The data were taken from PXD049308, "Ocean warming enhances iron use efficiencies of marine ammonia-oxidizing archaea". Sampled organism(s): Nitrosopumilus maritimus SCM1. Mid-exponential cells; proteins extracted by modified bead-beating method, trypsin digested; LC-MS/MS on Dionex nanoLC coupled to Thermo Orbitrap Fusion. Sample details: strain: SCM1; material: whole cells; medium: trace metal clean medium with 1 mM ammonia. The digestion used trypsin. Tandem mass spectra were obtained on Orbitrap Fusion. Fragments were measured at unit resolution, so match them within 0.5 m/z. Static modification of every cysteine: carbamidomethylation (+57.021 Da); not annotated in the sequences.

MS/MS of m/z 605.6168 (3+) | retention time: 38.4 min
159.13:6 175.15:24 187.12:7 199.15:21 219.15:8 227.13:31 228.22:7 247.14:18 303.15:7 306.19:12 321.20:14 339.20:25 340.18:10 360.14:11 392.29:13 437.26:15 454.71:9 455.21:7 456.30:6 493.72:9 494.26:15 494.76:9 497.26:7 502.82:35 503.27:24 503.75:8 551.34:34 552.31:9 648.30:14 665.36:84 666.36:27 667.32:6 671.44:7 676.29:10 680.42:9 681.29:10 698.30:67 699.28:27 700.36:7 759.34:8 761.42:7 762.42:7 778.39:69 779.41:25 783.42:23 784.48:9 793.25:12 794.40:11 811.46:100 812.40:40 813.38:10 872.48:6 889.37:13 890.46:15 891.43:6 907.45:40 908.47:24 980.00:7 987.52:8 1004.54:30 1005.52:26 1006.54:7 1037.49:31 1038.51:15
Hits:
- NSHPFDLPELNNMMR | 99%
Modifications: none; Molecular formula: C77H119N23O24S2; Calculated monoisotopic mass: 1813.8240 Da; Error: +2.5 ppm; Bonds covered: 10 of 14; Source protein: Beta-lactamase domain protein (Nmar_1539, A9A4Y1); Location: 102-116; Observed mass: 1813.829 Da
Peak assignments:
811.46: b(7)
665.36: y(5)
778.39: y(6)
698.30: b(6)
812.40: b(7) iso1
907.45: y(7)
502.82: y(8)^2+
551.34: y(4)
1037.49: b(9)
1004.54: y(8)
666.36: y(5) iso1
699.28: b(6) iso1
779.41: y(6) iso1
339.20: b(3)
175.15: y(1)
1038.51: b(9) iso1
437.26: y(3)
890.46: b(8)-H2O or y(7)-NH3
648.30: y(5)-NH3
321.20: b(3)-H2O
306.19: y(2)
454.71: b(8)^2+ or y(7)^2+
552.31: y(4) iso1
680.42: b(6)-H2O
987.52: y(8)-NH3
761.42: y(6)-NH3